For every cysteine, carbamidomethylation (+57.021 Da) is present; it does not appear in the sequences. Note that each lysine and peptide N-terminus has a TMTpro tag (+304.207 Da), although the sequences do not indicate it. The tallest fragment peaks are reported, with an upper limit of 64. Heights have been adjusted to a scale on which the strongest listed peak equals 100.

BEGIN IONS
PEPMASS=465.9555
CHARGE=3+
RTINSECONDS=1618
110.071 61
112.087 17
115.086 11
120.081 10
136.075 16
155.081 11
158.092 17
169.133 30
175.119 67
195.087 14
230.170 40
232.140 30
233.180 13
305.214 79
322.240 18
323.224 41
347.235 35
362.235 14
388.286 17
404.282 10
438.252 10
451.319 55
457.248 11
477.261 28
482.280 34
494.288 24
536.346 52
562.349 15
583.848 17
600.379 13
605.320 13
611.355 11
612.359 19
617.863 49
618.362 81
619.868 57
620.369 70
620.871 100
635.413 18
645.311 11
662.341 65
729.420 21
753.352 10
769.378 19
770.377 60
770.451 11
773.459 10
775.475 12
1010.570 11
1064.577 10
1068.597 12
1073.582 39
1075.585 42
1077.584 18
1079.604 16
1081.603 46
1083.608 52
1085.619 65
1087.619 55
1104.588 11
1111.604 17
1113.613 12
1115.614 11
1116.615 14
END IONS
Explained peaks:
  451.32 y1
  404.28 b1
  562.35 y2-NH3
  600.38 b3-NH3
  729.42 b4-NH3
  112.09 immonium R-NH3
  305.21 tag ion
Leading candidate: VRGEAQK (good)
Monoisotopic mass: 1394.8491 Da
Mass error: -3.2 ppm
Share of listed intensity explained: 11%
Cleavages seen: 2 of 6
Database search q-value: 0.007
Protein: Exocyst complex component 6B (EXOC6B, Q9Y2D4)
Measured neutral mass: 1394.845 Da
Stretches of unproven order: R2-Q6

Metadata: The sample was taken from Homo sapiens. Proteolysis: trypsin. Measured on Orbitrap Exploris 480 (HCD).